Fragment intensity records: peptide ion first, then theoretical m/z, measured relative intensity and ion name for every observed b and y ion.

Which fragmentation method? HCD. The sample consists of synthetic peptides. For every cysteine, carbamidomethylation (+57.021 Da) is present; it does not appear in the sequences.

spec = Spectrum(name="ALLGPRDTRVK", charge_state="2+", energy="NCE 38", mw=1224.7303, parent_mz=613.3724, mzs=np.array([147.113, 185.128, 246.181, 490.785, 503.330, 540.320, 723.415]), intensities=np.array([303, 365, 66, 153, 807, 83, 999]), ion=["y1", "b2", "y2", "b9^2", "y4", "b10^2", "b7"])

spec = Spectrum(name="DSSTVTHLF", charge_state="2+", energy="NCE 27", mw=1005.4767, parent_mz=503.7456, mzs=np.array([166.086, 203.066, 279.170, 290.098, 308.676, 359.200, 391.146, 402.716, 416.229, 421.206, 517.277, 591.262, 616.345, 717.393, 728.321, 804.425, 841.405, 891.457]), intensities=np.array([357, 628, 118, 37, 42, 53, 46, 64, 307, 26, 741, 15, 689, 677, 59, 999, 95, 25]), ion=["y1", "b2", "y2", "b3", "y5^2", "y6^2", "b4", "y7^2", "y3", "b8^2", "y4", "b6", "y5", "y6", "b7", "y7", "b8", "y8"])

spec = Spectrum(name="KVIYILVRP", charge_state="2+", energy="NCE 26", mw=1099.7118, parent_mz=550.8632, mzs=np.array([116.071, 228.171, 272.172, 341.255, 371.240, 484.324, 493.331, 504.318, 597.408, 617.402, 730.486, 760.472, 829.555, 873.556, 972.624, 985.656]), intensities=np.array([169, 263, 94, 246, 116, 245, 487, 93, 291, 73, 38, 613, 40, 999, 435, 28]), ion=["y1", "b2", "y2", "b3", "y3", "y4", "b8^2", "b4", "y5", "b5", "b6", "y6", "b7", "y7", "y8", "b8"])

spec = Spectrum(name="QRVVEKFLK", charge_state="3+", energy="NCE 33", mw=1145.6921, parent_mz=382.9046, mzs=np.array([143.087, 147.113, 192.621, 260.197, 285.167, 384.235, 407.265, 444.259, 483.304, 500.801, 509.824, 535.360, 612.346, 664.403, 740.441]), intensities=np.array([108, 999, 76, 550, 709, 853, 667, 198, 547, 69, 59, 300, 739, 266, 364]), ion=["b2^2", "y1", "b3^2", "y2", "b2", "b3", "y3", "b7^2", "b4", "b8^2", "y8^2", "y4", "b5", "y5", "b6"])

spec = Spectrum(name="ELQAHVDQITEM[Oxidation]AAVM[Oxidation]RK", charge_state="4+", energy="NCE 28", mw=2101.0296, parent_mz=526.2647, mzs=np.array([147.113, 243.134, 356.844, 419.717, 450.249, 484.239, 534.762, 549.318, 554.276, 577.955, 579.289, 591.305, 620.355, 620.642, 655.334, 658.336, 691.392, 712.847, 762.381, 793.384, 838.427, 921.442]), intensities=np.array([71, 101, 31, 114, 74, 204, 999, 83, 136, 316, 26, 232, 127, 64, 95, 72, 117, 116, 111, 76, 34, 29]), ion=["y1", "b2", "y9^3", "y7^2", "y3", "y8^2", "y9^2", "y4", "y14^3", "y15^3", "b5", "y10^2", "y5", "y16^3", "y11^2", "y17^3", "y6", "y12^2", "y13^2", "b7", "y7", "b8"])

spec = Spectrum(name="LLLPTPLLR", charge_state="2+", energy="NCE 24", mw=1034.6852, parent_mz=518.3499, mzs=np.array([175.119, 227.175, 249.674, 300.197, 340.259, 348.724, 405.266, 437.312, 461.808, 498.340, 599.388, 696.440, 809.524, 922.608]), intensities=np.array([5, 581, 6, 7, 168, 253, 355, 2, 1, 68, 35, 999, 199, 13]), ion=["y1", "b2", "y4^2", "y5^2", "b3", "y6^2", "y7^2", "b4", "y8^2", "y4", "y5", "y6", "y7", "y8"])

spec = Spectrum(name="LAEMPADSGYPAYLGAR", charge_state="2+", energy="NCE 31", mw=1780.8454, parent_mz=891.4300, mzs=np.array([175.119, 185.128, 246.156, 303.178, 314.171, 416.262, 445.212, 484.253, 542.264, 579.325, 613.301, 650.362, 669.328, 728.328, 734.848, 747.415, 815.360, 872.382, 910.478, 967.500, 1035.445, 1054.532, 1169.559, 1203.535, 1240.596, 1337.648, 1468.689, 1597.732, 1668.769]), intensities=np.array([36, 398, 9, 55, 621, 47, 43, 2, 7, 35, 5, 24, 247, 5, 63, 546, 4, 6, 76, 168, 13, 323, 200, 2, 154, 999, 56, 18, 3]), ion=["y1", "b2", "y2", "y3", "b3", "y4", "b4", "y9^2", "b5", "y5", "b6", "y6", "y13^2", "b7", "y14^2", "y7", "b8", "b9", "y8", "y9", "b10", "y10", "y11", "b12", "y12", "y13", "y14", "y15", "y16"])

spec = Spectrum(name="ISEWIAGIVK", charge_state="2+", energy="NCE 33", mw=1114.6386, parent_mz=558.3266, mzs=np.array([147.113, 201.123, 244.166, 246.181, 300.708, 330.166, 359.265, 393.747, 416.287, 487.324, 516.245, 600.408, 629.329, 757.388, 786.487, 915.530, 1002.562]), intensities=np.array([156, 297, 8, 209, 26, 90, 72, 36, 372, 803, 112, 669, 16, 79, 732, 544, 999]), ion=["y1", "b2", "y5^2", "y2", "y6^2", "b3", "y3", "y7^2", "y4", "y5", "b4", "y6", "b5", "b7", "y7", "y8", "y9"])

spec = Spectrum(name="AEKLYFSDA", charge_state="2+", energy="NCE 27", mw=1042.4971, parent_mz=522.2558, mzs=np.array([201.087, 205.082, 292.114, 329.182, 376.703, 420.219, 439.182, 442.266, 477.732, 602.246, 605.329, 715.330, 752.398, 839.430, 843.425, 954.457, 972.467]), intensities=np.array([457, 999, 388, 110, 60, 48, 303, 347, 227, 95, 606, 52, 539, 397, 722, 487, 159]), ion=["b2", "y2", "y3", "b3", "b6^2", "b7^2", "y4", "b4", "b8^2", "y5", "b5", "y6", "b6", "b7", "y7", "b8", "y8"])

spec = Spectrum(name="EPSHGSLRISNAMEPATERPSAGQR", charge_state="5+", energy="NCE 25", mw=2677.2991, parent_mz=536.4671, mzs=np.array([175.119, 227.103, 314.135, 358.188, 386.215, 390.539, 417.214, 450.736, 501.260, 518.268, 532.778, 536.260, 585.305, 589.799, 615.321, 625.318, 649.826, 690.838, 715.346, 755.359]), intensities=np.array([12, 235, 64, 13, 17, 432, 12, 18, 164, 17, 19, 596, 999, 56, 19, 385, 129, 150, 21, 173]), ion=["y1", "b2", "b3", "y10^3", "y7^2", "y11^3", "b12^3", "y8^2", "y9^2", "y5", "b10^2", "b15^3", "y11^2", "b11^2", "y6", "b12^2", "y12^2", "b13^2", "y13^2", "b14^2"])

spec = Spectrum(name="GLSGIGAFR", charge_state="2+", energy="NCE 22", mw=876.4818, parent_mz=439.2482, mzs=np.array([171.113, 175.119, 258.145, 282.169, 310.679, 315.166, 322.187, 354.195, 393.224, 410.737, 428.250, 450.246, 485.272, 556.309, 563.330, 620.352, 703.377, 707.383]), intensities=np.array([465, 23, 191, 64, 7, 124, 50, 194, 77, 20, 126, 999, 10, 4, 136, 277, 2, 850]), ion=["b2", "y1", "b3", "y5^2", "y6^2", "b4", "y2", "y7^2", "y3", "y8^2", "b5", "y4", "b6", "b7", "y5", "y6", "b8", "y7"])

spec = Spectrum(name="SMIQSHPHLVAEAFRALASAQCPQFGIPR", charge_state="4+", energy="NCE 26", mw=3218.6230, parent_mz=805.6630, mzs=np.array([175.119, 219.080, 272.172, 407.732, 442.277, 460.222, 487.747, 516.258, 587.295, 589.346, 601.311, 654.012, 701.351, 706.702, 717.404, 730.381, 749.388, 774.885, 802.732, 814.457, 836.441, 846.113, 888.454, 909.975, 918.425, 944.996, 945.494, 963.496, 974.488, 980.515, 1001.191, 1024.031, 1031.509, 1045.534, 1059.549, 1095.068, 1102.546, 1123.579, 1203.594, 1268.666]), intensities=np.array([80, 104, 160, 266, 101, 38, 126, 35, 44, 174, 35, 33, 168, 58, 68, 46, 146, 37, 93, 999, 44, 49, 41, 76, 132, 86, 98, 75, 159, 112, 108, 84, 75, 192, 219, 88, 60, 294, 123, 39]), ion=["y1", "b2", "y2", "y7^2", "y4", "b4", "y8^2", "b9^2", "y10^2", "y5", "b11^2", "b18^3", "b13^2", "b20^3", "y6", "y20^3", "b21^3", "b14^2", "b22^3", "y7", "y15^2", "y23^3", "b16^2", "y16^2", "b8", "b17^2", "y17^2", "y26^3", "y8", "b18^2", "y27^3", "b19^2", "b9", "y19^2", "b20^2", "y20^2", "y9", "b21^2", "b22^2", "y23^2"])